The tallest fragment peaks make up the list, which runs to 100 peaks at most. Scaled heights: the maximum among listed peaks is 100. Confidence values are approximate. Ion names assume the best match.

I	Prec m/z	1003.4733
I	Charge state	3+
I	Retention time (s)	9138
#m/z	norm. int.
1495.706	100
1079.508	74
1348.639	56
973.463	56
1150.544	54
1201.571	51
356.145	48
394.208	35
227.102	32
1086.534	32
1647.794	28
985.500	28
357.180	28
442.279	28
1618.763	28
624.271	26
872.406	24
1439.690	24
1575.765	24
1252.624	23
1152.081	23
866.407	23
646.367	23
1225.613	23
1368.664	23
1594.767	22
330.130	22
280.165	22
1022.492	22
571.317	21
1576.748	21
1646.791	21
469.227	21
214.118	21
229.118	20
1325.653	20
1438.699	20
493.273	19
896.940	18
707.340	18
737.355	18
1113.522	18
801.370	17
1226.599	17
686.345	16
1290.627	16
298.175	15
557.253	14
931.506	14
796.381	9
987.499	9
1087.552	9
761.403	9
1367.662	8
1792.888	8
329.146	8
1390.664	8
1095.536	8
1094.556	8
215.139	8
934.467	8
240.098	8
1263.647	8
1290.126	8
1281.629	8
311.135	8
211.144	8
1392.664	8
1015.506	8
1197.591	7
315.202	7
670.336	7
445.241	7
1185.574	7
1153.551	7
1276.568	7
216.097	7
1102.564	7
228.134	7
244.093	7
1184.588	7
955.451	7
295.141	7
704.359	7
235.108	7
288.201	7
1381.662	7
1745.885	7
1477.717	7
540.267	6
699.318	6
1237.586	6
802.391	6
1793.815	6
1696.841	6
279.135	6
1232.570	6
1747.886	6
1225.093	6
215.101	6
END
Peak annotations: 214.118 = internal GGV; 215.101 = b2; 311.135 = internal QEA-H2O; 329.146 = internal QEA; 330.130 = b3; 356.145 = internal PEE; 445.241 = internal AYLP; 469.227 = internal LPEE; 540.267 = y10²⁺; 557.253 = b5; 624.271 = y5; 670.336 = b6; 737.355 = y6; 801.370 = y15-NH3²⁺; 866.407 = y7; 1022.492 = y9; 1079.508 = y10; 1113.522 = b10; 1150.544 = y11; 1263.647 = y12; 1276.568 = b11; 1281.629 = y23-NH3²⁺; 1290.126 = y23²⁺; 1290.627 = y23²⁺ isotope; 1392.664 = y13; 1618.763 = y15
Rank 1: DVDVQIDQEAYLPEEIAGGVEIYNGDR at M+1 (0.85); else DVDVQIDQ[+0.9840]EAYLPEEIAGGVEIYNGDR (0.05)
Chemical formula: C130H199N33O49
Protein: V-type proton ATPase subunit E 1 (Atp6v1e1, P50518)
Residues: 162-188
Organism: Mus musculus
Order not shown by the fragments: D1-V2, D7-A10, P13-E14, G19-V20, Y23-R27

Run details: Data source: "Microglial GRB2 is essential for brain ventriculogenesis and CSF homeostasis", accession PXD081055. Origin (species): Mus musculus. Recorded for this sample: material: whole brain; genotype: wild type (Grb2 fl/fl control). Digestion: trypsin. Acquisition: HCD on Q Exactive Plus.